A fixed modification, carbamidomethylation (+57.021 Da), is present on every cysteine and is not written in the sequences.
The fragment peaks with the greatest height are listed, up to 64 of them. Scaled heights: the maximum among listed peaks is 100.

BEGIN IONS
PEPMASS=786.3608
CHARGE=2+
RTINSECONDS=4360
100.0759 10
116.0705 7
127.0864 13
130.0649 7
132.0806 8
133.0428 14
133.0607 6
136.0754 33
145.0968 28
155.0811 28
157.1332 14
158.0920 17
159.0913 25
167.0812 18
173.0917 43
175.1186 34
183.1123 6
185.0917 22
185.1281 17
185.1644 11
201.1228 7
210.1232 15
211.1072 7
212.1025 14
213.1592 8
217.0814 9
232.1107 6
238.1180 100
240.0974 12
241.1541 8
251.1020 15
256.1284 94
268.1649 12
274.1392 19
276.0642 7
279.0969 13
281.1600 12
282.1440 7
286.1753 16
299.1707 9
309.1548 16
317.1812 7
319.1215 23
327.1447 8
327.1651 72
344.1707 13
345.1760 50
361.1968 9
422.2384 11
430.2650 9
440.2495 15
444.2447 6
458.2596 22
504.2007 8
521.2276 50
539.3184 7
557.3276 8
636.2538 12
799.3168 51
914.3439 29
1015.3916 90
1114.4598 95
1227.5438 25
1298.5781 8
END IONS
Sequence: ATTAIVTDYDCWR, probability 0.99
Calculated mass: 1570.7086 Da | Precursor error: -1.0 ppm | Backbone bonds with an ion: 11 of 12 | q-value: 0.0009 | Precursor neutral mass: 1570.707 Da | Peptide ends: one end was not made by the enzyme
Peak identities: 1114.4598: y8; 256.1284: b3-H2O; 1015.3916: y7; 327.1651: b4-H2O; 799.3168: y5; 521.2276: y3; 345.1760: b4; 173.0917: b2; 175.1186: y1; 136.0754: Imm-Y; 914.3439: y6; 155.0811: b2-H2O; 145.0968: a2; 159.0913: Imm-W; 1227.5438: y9; 458.2596: b5; 274.1392: b3; 185.1281: AI internal; 158.0920: y1-NH3; 286.1753: TAI internal; 251.1020: DY-CO internal; 440.2495: b5-H2O; 157.1332: AI-CO internal; 133.0428: Imm-C(cam); 344.1707: y2-NH3; 279.0969: DY internal; 268.1649: TAI-H2O internal; 636.2538: y4; 185.1644: IV-CO internal; 361.1968: y2; 430.2650: a5; 217.0814: TD internal; 557.3276: b6; 213.1592: IV internal; 1298.5781: y10; 504.2007: y3-NH3; 317.1812: a4; 539.3184: b6-H2O; 276.0642: DC internal; 201.1228: VT internal; 183.1123: VT-H2O internal

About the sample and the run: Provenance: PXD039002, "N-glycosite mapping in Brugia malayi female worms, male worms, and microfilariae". The sample derives from Brugia malayi. Recorded for this sample: material: microfilariae; time: microfilariae; treatment: PNGase F deglycosylation in 18O water; extract: total tryptic peptides (no enrichment). Digestion of the proteins employed trypsin. Mass spectrometer: Q Exactive. Fragmentation method: HCD.